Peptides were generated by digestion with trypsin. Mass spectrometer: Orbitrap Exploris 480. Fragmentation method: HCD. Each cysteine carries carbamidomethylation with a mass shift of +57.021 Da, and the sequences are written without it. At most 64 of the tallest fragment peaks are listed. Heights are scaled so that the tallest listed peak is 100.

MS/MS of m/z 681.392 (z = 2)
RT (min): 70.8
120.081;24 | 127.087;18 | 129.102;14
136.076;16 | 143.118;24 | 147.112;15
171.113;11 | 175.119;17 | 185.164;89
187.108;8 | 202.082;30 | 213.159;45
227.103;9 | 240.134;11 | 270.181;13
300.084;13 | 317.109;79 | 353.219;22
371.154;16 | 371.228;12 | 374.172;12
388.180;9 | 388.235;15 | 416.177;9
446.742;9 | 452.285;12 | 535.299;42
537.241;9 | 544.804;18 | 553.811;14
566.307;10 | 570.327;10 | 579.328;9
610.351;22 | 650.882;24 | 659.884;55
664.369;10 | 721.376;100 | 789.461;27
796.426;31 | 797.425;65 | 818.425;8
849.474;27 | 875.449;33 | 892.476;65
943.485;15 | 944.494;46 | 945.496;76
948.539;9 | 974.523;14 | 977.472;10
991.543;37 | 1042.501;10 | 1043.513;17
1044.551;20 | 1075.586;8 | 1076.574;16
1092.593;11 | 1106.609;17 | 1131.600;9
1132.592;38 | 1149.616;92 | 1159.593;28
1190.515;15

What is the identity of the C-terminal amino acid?
Arginine, symbol R.

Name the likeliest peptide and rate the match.
* VLGTVK[Carbamyl]WFNVR, probability 0.90

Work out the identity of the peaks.
- 120.081: Imm-F
- 143.118: int LG-CO
- 171.113: int LG
- 175.119: y1
- 185.164: a2
- 213.159: b2
- 270.181: b3
- 353.219: b4-H2O
- 371.228: b4
- 446.742: y6++
- 452.285: b5-H2O
- 535.299: y4
- 566.307: y9-H2O++
- 721.376: y5
- 875.449: y6-NH3
- 892.476: y6
- 974.523: y7-NH3
- 991.543: y7
- 1092.593: y8
- 1131.600: y9-H2O
- 1132.592: y9-NH3
- 1149.616: y9

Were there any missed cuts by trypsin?
No missed sites.